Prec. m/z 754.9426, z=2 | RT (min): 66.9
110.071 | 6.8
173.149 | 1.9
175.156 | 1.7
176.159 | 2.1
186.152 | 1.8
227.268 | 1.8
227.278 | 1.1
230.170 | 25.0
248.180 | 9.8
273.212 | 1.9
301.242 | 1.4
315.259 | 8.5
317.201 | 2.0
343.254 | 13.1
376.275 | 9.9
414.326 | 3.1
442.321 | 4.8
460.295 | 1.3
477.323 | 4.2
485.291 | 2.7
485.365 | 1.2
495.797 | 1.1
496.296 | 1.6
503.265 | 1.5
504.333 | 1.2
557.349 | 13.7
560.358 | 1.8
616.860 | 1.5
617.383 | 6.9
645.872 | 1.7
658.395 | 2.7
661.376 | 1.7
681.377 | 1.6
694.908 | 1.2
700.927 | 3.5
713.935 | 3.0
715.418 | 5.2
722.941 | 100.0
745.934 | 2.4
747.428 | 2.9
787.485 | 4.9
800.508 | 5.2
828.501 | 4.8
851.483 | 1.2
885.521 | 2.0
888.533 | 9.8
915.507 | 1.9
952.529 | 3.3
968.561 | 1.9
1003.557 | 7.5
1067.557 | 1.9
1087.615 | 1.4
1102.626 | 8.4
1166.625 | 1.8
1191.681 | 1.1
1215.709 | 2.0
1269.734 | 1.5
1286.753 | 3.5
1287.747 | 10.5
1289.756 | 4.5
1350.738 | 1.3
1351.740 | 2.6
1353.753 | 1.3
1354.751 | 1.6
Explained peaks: 376.275 -> y_1 +K(+229.16) | 477.323 -> y_2 +T | 681.377 -> y_4 +GM(+15.99) | 851.483 -> y_6 +GI | 952.529 -> y_7 +T | 1067.557 -> y_8 +D | 1166.625 -> y_9 +V | 343.254 -> b_1 +(+229.16)-L | 442.321 -> b_2 +V | 557.349 -> b_3 +D | 658.395 -> b_4 +T | 715.418 -> b_5 +G | 828.501 -> b_6 +I | 885.521 -> b_7 +G | 460.295 -> y_2-NH3 | 560.358 -> y_3-CH4SO | 617.383 -> y_4-CH4SO | 787.485 -> y_6-CH4SO | 888.533 -> y_7-CH4SO | 1003.557 -> y_8-CH4SO | 1102.626 -> y_9-CH4SO | 968.561 -> b_8-CH4SO | 315.259 -> a_1 | 414.326 -> a_2 | 800.508 -> a_6 | 722.941 -> p-CH4SO++ | 745.934 -> p-H2O++ | 230.170 -> whole tag
Candidate sequences:
* (+229.16)-LVDTGIGM(+15.99)TK(+229.16) (70%)
* (+229.16)-IVDTGIGM(+15.99)TK(+229.16) (25%)

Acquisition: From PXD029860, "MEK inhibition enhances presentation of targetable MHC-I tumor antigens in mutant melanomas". The sample material stems from Homo sapiens. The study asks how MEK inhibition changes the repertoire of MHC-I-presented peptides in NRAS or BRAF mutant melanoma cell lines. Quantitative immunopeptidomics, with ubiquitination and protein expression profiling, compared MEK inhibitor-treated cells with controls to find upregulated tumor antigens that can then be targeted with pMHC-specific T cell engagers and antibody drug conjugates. MHC-I peptide immunoprecipitation from melanoma cell lines treated with MEK inhibitors (binimetinib or trametinib), multiplexed quantitative LC-MS/MS on Orbitrap Q Exactive HF-X or Orbitrap Exploris 480. Sample details: strain: SK-MEL-28; material: melanoma cells. The digesting enzyme was trypsin. The instrument in this experiment was Orbitrap Exploris 480; ions were fragmented by HCD.